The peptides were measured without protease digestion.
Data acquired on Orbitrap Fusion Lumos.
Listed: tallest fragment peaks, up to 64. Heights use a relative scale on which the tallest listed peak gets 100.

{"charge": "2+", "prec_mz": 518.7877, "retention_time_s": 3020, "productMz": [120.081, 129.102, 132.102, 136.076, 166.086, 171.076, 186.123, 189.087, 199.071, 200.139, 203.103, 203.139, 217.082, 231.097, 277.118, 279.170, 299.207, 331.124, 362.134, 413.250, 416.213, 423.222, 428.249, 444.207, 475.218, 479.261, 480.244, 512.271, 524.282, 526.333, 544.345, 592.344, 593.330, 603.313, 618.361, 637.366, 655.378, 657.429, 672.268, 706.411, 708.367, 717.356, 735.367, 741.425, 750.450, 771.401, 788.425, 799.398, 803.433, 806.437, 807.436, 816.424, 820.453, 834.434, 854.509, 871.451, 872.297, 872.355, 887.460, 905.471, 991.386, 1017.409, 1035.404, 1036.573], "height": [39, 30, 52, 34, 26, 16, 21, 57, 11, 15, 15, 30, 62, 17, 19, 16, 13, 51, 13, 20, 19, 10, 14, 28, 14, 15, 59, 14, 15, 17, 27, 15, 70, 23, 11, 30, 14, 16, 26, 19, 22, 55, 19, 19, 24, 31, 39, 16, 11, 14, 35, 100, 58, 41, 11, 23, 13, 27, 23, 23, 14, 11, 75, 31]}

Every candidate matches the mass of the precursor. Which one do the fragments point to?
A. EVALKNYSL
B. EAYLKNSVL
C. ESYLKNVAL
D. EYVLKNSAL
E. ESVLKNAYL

(C)
Matched b and y ions per candidate: 3 for A, 2 for B, 8 for C, 4 for D and 5 for E.

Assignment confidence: 99%
Peaks accounted for: 132.102 = y1, 203.139 = y2, 544.345 = y5, 657.429 = y6, 217.082 = b2, 735.367 = b6, 834.434 = b7, 905.471 = b8, 199.071 = b2-H2O, 362.134 = b3-H2O, 475.218 = b4-H2O, 603.313 = b5-H2O, 717.356 = b6-H2O, 816.424 = b7-H2O, 887.460 = b8-H2O, 189.087 = a2, 806.437 = a7, 1036.573 = precursor, 413.250 = internal KNVA, 136.076 = Imm-Y